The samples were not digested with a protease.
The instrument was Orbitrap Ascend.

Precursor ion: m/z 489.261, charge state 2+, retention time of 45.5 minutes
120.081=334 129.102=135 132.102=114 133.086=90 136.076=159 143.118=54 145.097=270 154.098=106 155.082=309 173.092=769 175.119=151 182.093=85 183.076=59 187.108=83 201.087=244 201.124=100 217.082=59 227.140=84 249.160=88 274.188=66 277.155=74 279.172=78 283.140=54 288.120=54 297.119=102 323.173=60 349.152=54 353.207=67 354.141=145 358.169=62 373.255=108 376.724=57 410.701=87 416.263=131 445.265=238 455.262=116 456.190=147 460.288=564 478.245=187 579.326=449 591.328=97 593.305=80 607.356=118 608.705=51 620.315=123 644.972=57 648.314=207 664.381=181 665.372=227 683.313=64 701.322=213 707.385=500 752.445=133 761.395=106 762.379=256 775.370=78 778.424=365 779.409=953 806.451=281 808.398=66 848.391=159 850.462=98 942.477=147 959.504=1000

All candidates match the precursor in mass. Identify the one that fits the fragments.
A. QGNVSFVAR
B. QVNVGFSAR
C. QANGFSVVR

Choice C (QANGFSVVR). Matched ions (b and y): 2 for A, 1 for B and 7 for C.

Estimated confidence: 99%
Peak annotations:
* 175.119 = y1+ +R
* 274.188 = y2+ +V
* 373.255 = y3+ +V
* 460.288 = y4+ +S
* 607.356 = y5+ +F
* 664.381 = y6+ +G
* 778.424 = y7+ +N
* 761.395 = y7-NH3+
* 182.093 = b2-H2O+
* 183.076 = b2-NH3+
* 297.119 = b3-NH3+
* 354.141 = b4-NH3+
* 120.081 = Imm-F
Probable co-eluting peptide: TAVQYAIGR, 2+, precursor 489.77. Ions: b2+ 173.092, y4+ 416.263, y5+ 579.326, y6+ 707.385, y7+ 806.451